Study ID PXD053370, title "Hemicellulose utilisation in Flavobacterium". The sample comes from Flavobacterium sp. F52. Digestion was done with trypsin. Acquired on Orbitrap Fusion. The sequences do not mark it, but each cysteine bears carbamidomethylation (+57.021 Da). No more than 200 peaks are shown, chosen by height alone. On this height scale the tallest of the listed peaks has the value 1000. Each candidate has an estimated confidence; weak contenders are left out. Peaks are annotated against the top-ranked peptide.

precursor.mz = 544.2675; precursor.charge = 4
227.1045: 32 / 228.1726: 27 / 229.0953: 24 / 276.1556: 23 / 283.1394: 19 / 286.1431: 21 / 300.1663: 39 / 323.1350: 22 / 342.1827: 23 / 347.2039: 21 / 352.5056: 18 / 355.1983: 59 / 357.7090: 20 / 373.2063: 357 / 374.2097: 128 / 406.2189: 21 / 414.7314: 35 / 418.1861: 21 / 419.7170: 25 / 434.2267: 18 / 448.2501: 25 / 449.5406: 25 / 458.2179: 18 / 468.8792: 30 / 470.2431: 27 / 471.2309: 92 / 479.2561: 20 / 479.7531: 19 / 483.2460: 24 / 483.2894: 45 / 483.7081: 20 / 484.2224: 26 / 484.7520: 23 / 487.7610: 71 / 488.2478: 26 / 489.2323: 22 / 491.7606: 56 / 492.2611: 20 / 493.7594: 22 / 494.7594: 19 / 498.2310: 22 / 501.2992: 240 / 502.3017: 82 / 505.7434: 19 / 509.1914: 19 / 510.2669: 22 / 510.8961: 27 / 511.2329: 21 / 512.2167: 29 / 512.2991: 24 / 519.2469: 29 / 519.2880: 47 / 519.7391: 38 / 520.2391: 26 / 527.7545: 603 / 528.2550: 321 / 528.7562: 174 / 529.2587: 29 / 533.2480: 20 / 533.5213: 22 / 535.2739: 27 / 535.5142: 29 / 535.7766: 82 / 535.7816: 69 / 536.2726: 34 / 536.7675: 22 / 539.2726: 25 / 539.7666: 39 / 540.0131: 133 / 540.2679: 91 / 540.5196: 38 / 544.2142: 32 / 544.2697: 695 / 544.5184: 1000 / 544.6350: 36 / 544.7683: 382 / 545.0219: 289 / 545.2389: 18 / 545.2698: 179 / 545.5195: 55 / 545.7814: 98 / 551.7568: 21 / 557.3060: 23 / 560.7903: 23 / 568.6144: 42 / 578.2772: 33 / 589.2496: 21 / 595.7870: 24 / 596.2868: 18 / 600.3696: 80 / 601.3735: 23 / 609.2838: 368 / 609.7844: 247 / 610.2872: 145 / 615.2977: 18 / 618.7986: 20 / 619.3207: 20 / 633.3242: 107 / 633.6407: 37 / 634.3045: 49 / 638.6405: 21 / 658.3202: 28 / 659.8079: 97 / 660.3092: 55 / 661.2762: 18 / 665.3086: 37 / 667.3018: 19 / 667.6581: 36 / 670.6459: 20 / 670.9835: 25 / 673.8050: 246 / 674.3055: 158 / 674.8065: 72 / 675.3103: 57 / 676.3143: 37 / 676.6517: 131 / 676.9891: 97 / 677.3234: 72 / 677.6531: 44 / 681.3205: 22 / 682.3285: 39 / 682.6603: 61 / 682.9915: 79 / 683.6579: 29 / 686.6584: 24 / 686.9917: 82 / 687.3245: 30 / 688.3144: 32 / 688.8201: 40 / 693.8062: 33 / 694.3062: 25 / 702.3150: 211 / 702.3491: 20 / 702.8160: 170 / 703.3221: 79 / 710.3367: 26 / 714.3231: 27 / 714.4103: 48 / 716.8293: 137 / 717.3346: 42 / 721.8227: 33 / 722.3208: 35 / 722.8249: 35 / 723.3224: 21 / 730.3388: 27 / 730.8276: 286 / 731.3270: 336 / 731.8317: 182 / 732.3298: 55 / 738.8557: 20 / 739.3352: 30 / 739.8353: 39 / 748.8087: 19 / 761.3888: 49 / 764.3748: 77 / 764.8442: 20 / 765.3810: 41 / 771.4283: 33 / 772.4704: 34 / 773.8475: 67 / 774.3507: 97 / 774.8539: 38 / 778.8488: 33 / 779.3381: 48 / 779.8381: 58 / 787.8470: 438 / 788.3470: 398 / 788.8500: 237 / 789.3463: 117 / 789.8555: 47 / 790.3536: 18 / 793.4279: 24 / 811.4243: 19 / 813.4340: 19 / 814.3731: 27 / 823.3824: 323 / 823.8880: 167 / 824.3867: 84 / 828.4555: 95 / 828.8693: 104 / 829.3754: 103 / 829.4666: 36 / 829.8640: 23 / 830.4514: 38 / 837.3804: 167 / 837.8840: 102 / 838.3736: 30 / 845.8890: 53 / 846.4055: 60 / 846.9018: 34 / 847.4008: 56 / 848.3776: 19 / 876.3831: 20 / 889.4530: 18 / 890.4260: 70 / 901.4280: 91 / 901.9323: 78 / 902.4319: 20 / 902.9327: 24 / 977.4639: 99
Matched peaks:
276.1556,y2 +EK
373.2063,y3 +P
501.2992,y4 +K
600.3696,y5 +V
714.4103,y6 +N
357.7090,y6^2
771.4283,y7 +G
828.4555,y8 +G
414.7314,y8^2
479.2561,y9^2 +E
560.7903,y10^2 +Y
568.6144,y15^3
342.1827,b3 +ANR
471.2309,b4 +E
682.3285,b6 +PN
419.7170,b7^2 +R
470.2431,b8^2 +T
527.7545,b9^2 +D
609.2838,b10^2 +Y
673.8050,b11^2 +E
449.5406,b11^3
702.3150,b12^2 +G
730.8276,b13^2 +G
787.8470,b14^2 +N
837.3804,b15^2 +V
901.4280,b16^2 +K
633.6407,b17^3 +P
676.6517,b18^3 +E
355.1983,y3-18
483.2894,y4-18
811.4243,y8-17
406.2189,y8-17^2
659.8079,y12-18^2
519.2469,b9-17^2
693.8062,b12-17^2
721.8227,b13-18^2
722.3208,b13-17^2
778.8488,b14-18^2
779.3381,b14-17^2
828.8693,b15-17^2
539.7666,p-18^4
540.0131,p-17^4
544.2697,p^4
374.2097,y3 M+1
479.7531,y9^2 M+1
502.3017,y4 M+1
528.2550,b9^2 M+1
528.7562,b9^2 M+2
529.2587,b9^2 M+3
540.2679,p-17^4 M+1
540.5196,p-17^4 M+2
544.5184,p^4 M+1
544.7683,p^4 M+2
545.0219,p^4 M+3
601.3735,y5 M+1
609.7844,b10^2 M+1
610.2872,b10^2 M+2
660.3092,y12-18^2 M+1
674.3055,b11^2 M+1
674.8065,b11^2 M+2
675.3103,b11^2 M+3
676.9891,b18^3 M+1
677.3234,b18^3 M+2
677.6531,b18^3 M+3
694.3062,b12-17^2 M+1
702.8160,b12^2 M+1
703.3221,b12^2 M+2
722.8249,b13-17^2 M+1
723.3224,b13-17^2 M+2
731.3270,b13^2 M+1
731.8317,b13^2 M+2
732.3298,b13^2 M+3
779.8381,b14-17^2 M+1
788.3470,b14^2 M+1
788.8500,b14^2 M+2
789.3463,b14^2 M+3
829.3754,b15-17^2 M+1
837.8840,b15^2 M+1
901.9323,b16^2 M+1
902.4319,b16^2 M+2
902.9327,b16^2 M+3
Candidate: ANREPNRTDYEGGNVKPEK
Confidence in the match: confident, 99%
Alternatives: none
Theoretical neutral mass: 2173.0512 Da | Precursor mass error: -4.7 ppm | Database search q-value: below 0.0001